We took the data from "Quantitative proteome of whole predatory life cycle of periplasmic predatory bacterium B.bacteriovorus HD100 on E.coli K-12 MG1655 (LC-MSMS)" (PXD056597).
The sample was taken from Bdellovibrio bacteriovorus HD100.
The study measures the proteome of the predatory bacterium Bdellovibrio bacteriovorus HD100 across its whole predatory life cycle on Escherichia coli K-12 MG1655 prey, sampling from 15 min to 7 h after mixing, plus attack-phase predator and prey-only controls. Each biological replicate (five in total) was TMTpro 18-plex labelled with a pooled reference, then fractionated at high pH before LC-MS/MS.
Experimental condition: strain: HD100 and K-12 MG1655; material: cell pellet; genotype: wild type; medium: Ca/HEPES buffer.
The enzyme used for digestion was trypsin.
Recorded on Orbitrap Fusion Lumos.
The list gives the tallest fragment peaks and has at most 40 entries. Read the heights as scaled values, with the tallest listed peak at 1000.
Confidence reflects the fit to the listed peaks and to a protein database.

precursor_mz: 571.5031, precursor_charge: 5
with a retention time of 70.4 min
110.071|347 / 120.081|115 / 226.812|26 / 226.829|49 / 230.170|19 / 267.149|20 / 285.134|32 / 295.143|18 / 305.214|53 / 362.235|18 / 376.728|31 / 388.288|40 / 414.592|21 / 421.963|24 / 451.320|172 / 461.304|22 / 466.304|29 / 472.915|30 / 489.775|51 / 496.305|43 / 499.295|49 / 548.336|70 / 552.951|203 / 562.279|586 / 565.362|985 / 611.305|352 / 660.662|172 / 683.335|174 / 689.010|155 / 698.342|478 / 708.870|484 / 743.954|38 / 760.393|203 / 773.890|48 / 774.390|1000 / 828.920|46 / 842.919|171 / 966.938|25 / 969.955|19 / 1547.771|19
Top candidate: [+304.2071]-GHPRPEYFAGMHFFNPVNK[+304.2071] 0.98
PTMs: a TMTpro tag on the N-terminus and a TMTpro tag on K19; Elemental formula: C121[13C]14H195N31[15N]4O31S; Backbone bonds with an ion: 11 of 18; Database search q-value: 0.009; Observed mass: 2852.479 Da; Order taken from the database: P3-R4, P5-E6, Y7-G10, F14-N15, P16-V17
Interpreted peaks: {"y1": 451.320, "y2": 565.362, "b1": 362.235, "b2": 499.295, "b4++": 376.728, "b6++": 489.775, "b10++": 708.870, "b10+++": 472.915, "b11": 1547.771, "b11++": 774.390, "b12++": 842.919, "b12+++": 562.279, "b13+++": 611.305, "b15+++": 698.342, "y2-NH3": 548.336, "int. FF-CO": 267.149, "int. HF": 285.134, "int. FF": 295.143, "H immonium": 110.071, "F immonium": 120.081, "cleaved tag": 305.214}